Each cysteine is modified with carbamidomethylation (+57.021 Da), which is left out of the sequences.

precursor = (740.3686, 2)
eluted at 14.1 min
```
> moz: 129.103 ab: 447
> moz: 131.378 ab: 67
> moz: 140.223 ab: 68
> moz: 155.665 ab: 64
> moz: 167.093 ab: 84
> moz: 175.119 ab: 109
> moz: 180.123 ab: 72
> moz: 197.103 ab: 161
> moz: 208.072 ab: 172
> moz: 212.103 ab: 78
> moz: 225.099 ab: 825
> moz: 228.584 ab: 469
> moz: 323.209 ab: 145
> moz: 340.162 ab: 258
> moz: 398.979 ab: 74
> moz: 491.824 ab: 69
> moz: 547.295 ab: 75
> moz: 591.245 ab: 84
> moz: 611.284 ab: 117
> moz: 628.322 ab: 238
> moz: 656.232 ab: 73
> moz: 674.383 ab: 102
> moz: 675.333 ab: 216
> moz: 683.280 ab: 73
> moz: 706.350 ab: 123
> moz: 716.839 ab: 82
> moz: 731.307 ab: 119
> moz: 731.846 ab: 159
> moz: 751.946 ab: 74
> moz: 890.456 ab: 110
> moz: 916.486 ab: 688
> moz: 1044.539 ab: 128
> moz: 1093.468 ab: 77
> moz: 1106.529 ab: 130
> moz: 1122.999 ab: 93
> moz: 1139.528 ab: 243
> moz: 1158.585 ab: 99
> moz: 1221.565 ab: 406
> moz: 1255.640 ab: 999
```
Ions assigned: [(1255.640, "y11"), (225.099, "b2"), (916.486, "y8"), (340.162, "int(PNQ)"), (628.322, "y11++"), (197.103, "a2"), (731.846, "precursor-NH3++"), (1044.539, "y9"), (706.350, "y6"), (175.119, "y1"), (1158.585, "y10"), (212.103, "int(PN)")]
Matches:
1. SHPNQPLSQTQSR [0.99]
Modifications: none
Formula: C60H98N22O22
Calculated monoisotopic mass: 1478.7226 Da
Matched intensity: 50%
Bond coverage: 6 of 12
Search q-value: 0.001
Source protein: Tetratricopeptide repeat protein 31 (TTC31, Q49AM3)
Position in protein: 479-491
Protein's organism: Homo sapiens

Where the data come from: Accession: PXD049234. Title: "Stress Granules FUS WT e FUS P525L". The sample was sourced from Homo sapiens. Conditions of this sample: material: stress granule immunoprecipitate; genotype: FUS P525L; treatment: anti-GFP pull-down (GFP-G3BP1); stress: sodium arsenite 0.5 mM. The peptides result from digestion with trypsin. Which instrument and fragmentation? Orbitrap Exploris 480 and HCD.